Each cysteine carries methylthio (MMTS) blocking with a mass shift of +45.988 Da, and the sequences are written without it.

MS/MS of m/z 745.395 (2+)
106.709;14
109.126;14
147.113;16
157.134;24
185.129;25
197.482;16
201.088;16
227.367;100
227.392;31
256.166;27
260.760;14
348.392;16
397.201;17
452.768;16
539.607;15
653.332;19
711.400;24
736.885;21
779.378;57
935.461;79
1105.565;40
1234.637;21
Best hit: ALAEGLGVIACIGEK [fair]
Precursor neutral mass: 1488.775 Da
Assigned peaks:
935.461  y9
779.378  y7
1105.565  y11
256.166  b3
185.129  b2
157.134  a2
711.400  b8
736.885  prec-NH3++
1234.637  y12
653.332  y13++
201.088  int. AE
147.113  y1

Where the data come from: Sample species: Homo sapiens. Sample conditions: strain: HEK293T; material: whole-cell lysate; extract: none (whole-cell digest); pool: Control-PEROXO and HA-PEROXO cells combined, high pH fractionated. Protease for the digest: trypsin. Instrument | Q Exactive HF-X.